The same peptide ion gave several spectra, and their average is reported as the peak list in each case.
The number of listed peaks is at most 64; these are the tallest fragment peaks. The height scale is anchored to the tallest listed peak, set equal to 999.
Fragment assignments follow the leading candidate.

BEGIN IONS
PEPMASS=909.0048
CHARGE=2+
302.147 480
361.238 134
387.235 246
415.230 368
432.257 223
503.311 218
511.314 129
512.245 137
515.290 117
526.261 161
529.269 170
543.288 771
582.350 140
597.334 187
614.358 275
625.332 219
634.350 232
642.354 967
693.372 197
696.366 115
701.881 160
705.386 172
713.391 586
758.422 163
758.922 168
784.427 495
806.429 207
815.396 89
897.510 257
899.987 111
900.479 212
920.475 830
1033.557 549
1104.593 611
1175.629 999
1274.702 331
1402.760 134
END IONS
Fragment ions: 361.238 = y3 | 503.311 = y5 | 634.350 = y6 | 705.386 = y7 | 806.429 = y8 | 920.475 = y9 | 1033.557 = y10 | 1104.593 = y11 | 1175.629 = y12 | 1274.702 = y13 | 1402.760 = y14 | 701.881 = y14++ | 758.422 = y15++ | 302.147 = b3 | 415.230 = b4 | 543.288 = b5 | 642.354 = b6 | 713.391 = b7 | 784.427 = b8 | 897.510 = b9 | 693.372 = y14-NH3++ | 526.261 = b5-NH3 | 625.332 = b6-NH3 | 696.366 = b7-NH3 | 387.235 = a4 | 515.290 = a5 | 614.358 = a6 | 899.987 = prec-H2O++ | 900.479 = prec-NH3++ | 758.922 = y15++ iso1
Ranking:
1. MGLLQVAAINTAMAALTK (99%)
Molecular formula: C79H141N21O23S2 | Intensity explained: 91% | Bond coverage: 12 of 17

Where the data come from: The sample material stems from Zea mays. Spectra were acquired by CID fragmentation.